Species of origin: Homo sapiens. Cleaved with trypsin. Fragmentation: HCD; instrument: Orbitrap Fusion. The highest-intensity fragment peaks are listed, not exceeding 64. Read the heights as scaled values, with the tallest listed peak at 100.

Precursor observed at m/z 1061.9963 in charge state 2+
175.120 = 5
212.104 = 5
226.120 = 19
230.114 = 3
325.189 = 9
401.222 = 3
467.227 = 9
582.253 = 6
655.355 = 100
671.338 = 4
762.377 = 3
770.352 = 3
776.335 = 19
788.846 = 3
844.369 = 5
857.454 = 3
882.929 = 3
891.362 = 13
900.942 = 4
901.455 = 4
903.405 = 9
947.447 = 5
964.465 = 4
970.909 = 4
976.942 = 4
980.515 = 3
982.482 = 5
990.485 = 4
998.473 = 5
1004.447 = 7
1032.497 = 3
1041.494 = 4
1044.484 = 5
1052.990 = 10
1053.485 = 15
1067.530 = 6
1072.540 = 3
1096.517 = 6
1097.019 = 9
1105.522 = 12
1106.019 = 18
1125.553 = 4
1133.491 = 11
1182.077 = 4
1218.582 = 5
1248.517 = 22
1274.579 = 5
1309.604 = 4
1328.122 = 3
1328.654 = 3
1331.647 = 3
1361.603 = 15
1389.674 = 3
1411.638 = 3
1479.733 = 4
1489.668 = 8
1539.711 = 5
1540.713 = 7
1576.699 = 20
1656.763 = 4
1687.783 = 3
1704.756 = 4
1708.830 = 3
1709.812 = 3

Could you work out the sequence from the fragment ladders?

The precursor at m/z 1061.9963 with charge 2+ has a neutral mass of 2121.978 Da.

y series | from C-terminus | start H2O + H+ (19.018):
y1 175.120: +156.102 = R
y3 467.227: +292.107 = a gap that may be E + Y (this step gives no order)
y4 582.253: +115.026 = D
y5 776.335: +194.082 = H(+57.02)
y6 891.362: +115.027 = D
y7 1004.447: +113.085 = L/I
y8 1133.491: +129.044 = E
y9 1248.517: +115.026 = D
y10 1361.603: +113.086 = L/I
y11 1489.668: +128.065 = Q
y12 1576.699: +87.031 = S
y13 1704.756: +128.057 = Q
From the last y ion up to MH+: 418.23 = residues not identified by this step

The b series is read from the N-terminus and starts from a proton (1.007):
b? 762.377: +761.370 = residues not identified by this step
b? 990.485: +228.108 = a gap that may be D + L/I, or E + V, or M + P (this step gives no order)
b? 1656.763: +666.278 = residues not identified by this step
Last b -> MH+ - H2O (whole peptide): 448.21 = residues not identified by this step

Result: [418.23]QSQLDELDH(+57.02)D[292.107]R, incomplete where a mass is shown. I and L are not distinguished.

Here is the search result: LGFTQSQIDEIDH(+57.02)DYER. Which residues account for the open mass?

418.23 Da is LGFT, whose residues add up to 418.222.
292.107 Da is YE, whose residues add up to 292.106.
Its calculated mass is 2121.960 Da, and the precursor gives 2121.978.

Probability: 0.90
Labelled peaks: 175.120 (y1) | 467.227 (y3) | 582.253 (y4) | 776.335 (y5) | 891.362 (y6) | 1004.447 (y7) | 1133.491 (y8) | 1248.517 (y9) | 1361.603 (y10) | 1489.668 (y11) | 1576.699 (y12) | 788.846 (y12++) | 1704.756 (y13) | 903.405 (y14++) | 976.942 (y15++) | 762.377 (b7) | 990.485 (b9) | 1656.763 (b14) | 844.369 (y13-NH3++) | 401.222 (b4-H2O) | 857.454 (b8-H2O) | 1052.990 (parent-H2O++) | 1053.485 (parent-NH3++)